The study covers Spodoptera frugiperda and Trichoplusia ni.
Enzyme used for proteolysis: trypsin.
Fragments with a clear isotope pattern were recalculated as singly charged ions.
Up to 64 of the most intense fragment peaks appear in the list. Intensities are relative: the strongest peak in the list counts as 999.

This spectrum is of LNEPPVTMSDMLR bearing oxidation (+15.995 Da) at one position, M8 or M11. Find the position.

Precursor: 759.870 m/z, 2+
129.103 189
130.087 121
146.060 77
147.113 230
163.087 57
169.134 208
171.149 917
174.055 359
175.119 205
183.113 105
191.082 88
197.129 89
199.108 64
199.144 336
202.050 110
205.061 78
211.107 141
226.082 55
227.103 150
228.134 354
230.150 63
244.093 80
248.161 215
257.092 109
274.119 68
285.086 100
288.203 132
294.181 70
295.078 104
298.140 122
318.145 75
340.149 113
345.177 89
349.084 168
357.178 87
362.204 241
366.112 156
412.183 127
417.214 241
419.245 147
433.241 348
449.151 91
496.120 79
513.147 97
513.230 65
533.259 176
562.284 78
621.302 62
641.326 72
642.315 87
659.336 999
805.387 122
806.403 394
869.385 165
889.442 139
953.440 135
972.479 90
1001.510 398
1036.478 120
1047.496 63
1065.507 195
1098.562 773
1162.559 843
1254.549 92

For y3 at 419.245 and y5 at 621.302, M8 gives a match and placement on M11 gives none. Position of the modification: M8. Written out: LNEPPVTM[Oxidation]SDMLR.

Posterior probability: 0.99
Annotation: 175.119 y1 | 211.107 b2-NH3 | 228.134 b2 | 288.203 y2 | 294.181 int(PPV) | 340.149 b3-NH3 | 357.178 b3 | 419.245 y3 | 533.259 y9^2 | 621.302 y5 | 805.387 y7-CH4SO | 869.385 y7 | 1001.510 y9-CH4SO | 1047.496 y9-H2O | 1065.507 y9 | 1098.562 y10-CH4SO | 1162.559 y10